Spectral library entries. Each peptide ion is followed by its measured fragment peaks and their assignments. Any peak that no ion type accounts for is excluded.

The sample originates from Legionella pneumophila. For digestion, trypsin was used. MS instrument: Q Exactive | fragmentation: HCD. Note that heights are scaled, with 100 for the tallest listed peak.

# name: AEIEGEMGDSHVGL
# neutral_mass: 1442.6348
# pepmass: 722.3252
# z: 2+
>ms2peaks
  102.055 5.6 <imm E>
  110.072 5.9 <imm H>
  173.092 35.8 <a2>
  201.087 100.0 <b2>
  215.139 24.1 <int(EI-CO)>
  225.098 5.7 <int(SH)>
  237.135 5.4 <int(HV)>
  243.134 47.9 <int(EI)>
  314.171 31.2 <b3>
  425.251 17.6 <y4>
  512.283 8.2 <y5>
  684.332 19.5 <y7>
  815.373 24.9 <y8>
  1001.438 53.3 <y10>
  1112.471 7.4 <y11-H2O>
  1130.482 29.5 <y11>
  1243.567 7.8 <y12>
END
Confidence in the match: firm, 99%